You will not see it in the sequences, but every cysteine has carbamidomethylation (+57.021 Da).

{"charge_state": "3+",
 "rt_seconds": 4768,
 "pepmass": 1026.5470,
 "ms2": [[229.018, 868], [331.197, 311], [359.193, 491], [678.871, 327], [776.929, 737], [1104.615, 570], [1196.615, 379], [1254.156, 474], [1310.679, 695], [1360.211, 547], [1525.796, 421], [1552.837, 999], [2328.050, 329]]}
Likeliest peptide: STGLVLDSGATHTTAIPVHDGYVLQQGIVK (60%)
Peak identities: 331.197: a4; 359.193: b4; 678.871: y12++; 776.929: y14++; 1196.615: y23++; 1254.156: y24++; 1310.679: y25++; 1360.211: b27++; 1525.796: b16; 1552.837: y14

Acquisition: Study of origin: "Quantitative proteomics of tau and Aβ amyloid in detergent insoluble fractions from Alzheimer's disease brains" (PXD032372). Taxon: Homo sapiens. Sample conditions: material: frontal cortex; clinical group: Alzheimer's disease. Proteins were subjected to digestion with trypsin. Data were collected with HCD fragmentation on Orbitrap Eclipse.